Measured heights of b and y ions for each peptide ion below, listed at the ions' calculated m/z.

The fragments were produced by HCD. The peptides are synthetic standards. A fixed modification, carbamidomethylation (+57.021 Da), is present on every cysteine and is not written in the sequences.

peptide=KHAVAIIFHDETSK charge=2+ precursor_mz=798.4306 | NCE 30
> 147.113 -> 129 [y1+]
> 234.145 -> 123 [y2+]
> 266.161 -> 574 [b2+]
> 335.193 -> 198 [y3+]
> 337.198 -> 367 [b3+]
> 436.267 -> 304 [b4+]
> 464.235 -> 198 [y4+]
> 507.304 -> 177 [b5+]
> 579.262 -> 213 [y5+]
> 620.388 -> 232 [b6+]
> 681.862 -> 79 [b12++]
> 716.321 -> 378 [y6+]
> 725.378 -> 157 [b13++]
> 733.472 -> 215 [b7+]
> 734.383 -> 973 [y13++]
> 863.389 -> 569 [y7+]
> 880.540 -> 76 [b8+]
> 976.473 -> 465 [y8+]
> 1089.557 -> 337 [y9+]
> 1132.626 -> 96 [b10+]
> 1160.595 -> 768 [y10+]
> 1259.663 -> 617 [y11+]
> 1261.669 -> 149 [b11+]
> 1330.700 -> 1000 [y12+]

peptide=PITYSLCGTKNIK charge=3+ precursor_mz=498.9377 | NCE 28
> 147.113 -> 111 [y1+]
> 211.144 -> 206 [b2+]
> 410.721 -> 55 [y7++]
> 467.263 -> 34 [y8++]
> 510.779 -> 71 [y9++]
> 562.287 -> 34 [b5+]
> 592.311 -> 166 [y10++]
> 618.308 -> 44 [b11++]
> 642.834 -> 1000 [y11++]
> 660.404 -> 114 [y6+]
> 699.376 -> 261 [y12++]
> 820.435 -> 144 [y7+]
> 933.519 -> 26 [y8+]
> 1020.551 -> 77 [y9+]

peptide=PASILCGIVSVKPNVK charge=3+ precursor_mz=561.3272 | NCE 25
> 147.113 -> 71 [y1+]
> 169.097 -> 372 [b2+]
> 246.181 -> 13 [y2+]
> 256.129 -> 124 [b3+]
> 342.724 -> 13 [y6++]
> 369.213 -> 99 [b4+]
> 386.240 -> 102 [y7++]
> 435.774 -> 186 [y8++]
> 457.277 -> 133 [y4+]
> 482.297 -> 76 [b5+]
> 492.316 -> 17 [y9++]
> 520.827 -> 57 [y10++]
> 585.372 -> 86 [y5+]
> 600.842 -> 250 [y11++]
> 642.328 -> 45 [b6+]
> 657.384 -> 415 [y12++]
> 684.440 -> 57 [y6+]
> 699.349 -> 133 [b7+]
> 713.926 -> 161 [y13++]
> 757.442 -> 1000 [y14++]
> 768.434 -> 20 [b15++]
> 771.472 -> 241 [y7+]
> 792.961 -> 382 [y15++]
> 812.433 -> 105 [b8+]
> 870.541 -> 156 [y8+]
> 911.502 -> 39 [b9+]
> 1040.646 -> 37 [y10+]
> 1200.677 -> 21 [y11+]

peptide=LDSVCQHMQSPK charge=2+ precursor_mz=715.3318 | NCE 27
> 147.113 -> 233 [y1+]
> 229.118 -> 81 [b2+]
> 244.166 -> 470 [y2+]
> 316.150 -> 108 [b3+]
> 331.198 -> 295 [y3+]
> 459.256 -> 151 [y4+]
> 508.226 -> 105 [y8++]
> 557.760 -> 86 [y9++]
> 590.297 -> 117 [y5+]
> 601.276 -> 1000 [y10++]
> 658.790 -> 344 [y11++]
> 727.356 -> 276 [y6+]
> 1015.445 -> 470 [y8+]
> 1099.466 -> 123 [b9+]
> 1186.498 -> 129 [b10+]
> 1201.545 -> 105 [y10+]

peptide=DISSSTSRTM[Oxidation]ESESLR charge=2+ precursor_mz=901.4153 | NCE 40
> 175.119 -> 1000 [y1+]
> 229.118 -> 474 [b2+]
> 288.203 -> 144 [y2+]
> 316.150 -> 154 [b3+]
> 375.235 -> 436 [y3+]
> 490.214 -> 36 [b5+]
> 504.278 -> 77 [y4+]
> 591.310 -> 393 [y5+]
> 720.352 -> 154 [y6+]
> 834.395 -> 72 [b8+]